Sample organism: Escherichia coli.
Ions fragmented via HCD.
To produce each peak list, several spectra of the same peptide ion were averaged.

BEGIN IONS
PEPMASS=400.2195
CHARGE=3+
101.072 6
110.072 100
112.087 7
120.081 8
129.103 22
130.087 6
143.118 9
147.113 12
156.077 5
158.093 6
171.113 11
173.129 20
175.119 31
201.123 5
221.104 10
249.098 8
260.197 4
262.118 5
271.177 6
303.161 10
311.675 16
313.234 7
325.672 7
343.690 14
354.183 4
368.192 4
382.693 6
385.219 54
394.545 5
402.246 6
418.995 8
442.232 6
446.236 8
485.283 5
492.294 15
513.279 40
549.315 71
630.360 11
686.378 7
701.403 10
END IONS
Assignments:
| m/z | ion |
|---|---|
| 175.119 | y(1) |
| 492.294 | y(4) |
| 549.315 | y(5) |
| 686.378 | y(6) |
| 343.690 | y(6)^2 |
| 385.219 | b(3) |
| 513.279 | b(4) |
| 325.672 | b(5)^2 |
| 354.183 | b(6)^2 |
| 382.693 | b(7)^2 |
| 158.093 | y(1)-NH3 |
| 271.177 | y(2)-NH3 |
| 368.192 | b(3)-NH3 |
| 485.283 | a(4) |
| 394.545 | prec-NH3^3 |
| 262.118 | internal-GGF |
| 101.072 | immonium Q |
| 110.072 | immonium H |
| 112.087 | immonium R-NH3 |
| 120.081 | immonium F |
Peptide: RLDQHGGFIR (prob. 99%)
Modifications: none | Matched intensity: 68% | Cleavages seen: 6 of 9 | From protein: N-acetylmuramic acid 6-phosphate etherase (murQ, P76535) | Stretches of unproven order: R1-D3, F8-I9